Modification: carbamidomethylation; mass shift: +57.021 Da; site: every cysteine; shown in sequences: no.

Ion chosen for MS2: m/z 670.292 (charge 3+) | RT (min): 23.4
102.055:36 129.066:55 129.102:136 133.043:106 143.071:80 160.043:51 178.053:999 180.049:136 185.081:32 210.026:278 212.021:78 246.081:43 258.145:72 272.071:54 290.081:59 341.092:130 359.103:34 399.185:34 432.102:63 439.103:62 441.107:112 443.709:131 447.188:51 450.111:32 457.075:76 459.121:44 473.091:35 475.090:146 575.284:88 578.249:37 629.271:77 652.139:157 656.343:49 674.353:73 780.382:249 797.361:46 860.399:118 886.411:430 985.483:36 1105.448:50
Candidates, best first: {"ECCPGYEKVPGEKGCPAA": "90%"}
Modified residues: only the fixed ones
Molecular formula: C83H129N23O29S3
Theoretical neutral mass: 2007.8489 Da
Intensity explained: 38%
Bond coverage: 5 of 17
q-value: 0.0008
Organism: Homo sapiens
Order not shown by the fragments: E1-C2, P4-K8, P10-C15, P16-A18
Fragment assignments: y9 = 886.411; y15++ = 780.382; y9++ = 443.709; y16++ = 860.399; immonium C(cam) = 133.043; internal PGYEK = 575.284; internal PGEKGC = 629.271; internal PGYEKV = 674.353; y3 = 258.145; b3-H2O = 432.102; b2 = 290.081; b2-H2O = 272.071; internal PGYE = 447.188; b9-H2O = 1105.448; y10 = 985.483; a1 = 102.055; b3 = 450.111

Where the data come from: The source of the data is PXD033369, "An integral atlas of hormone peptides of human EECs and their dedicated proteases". The biological material was derived from Homo sapiens. Conditions of this sample: genotype: wild type. The experiment did not involve protease digestion of the sample. For these measurements the instrument was Orbitrap Exploris 480.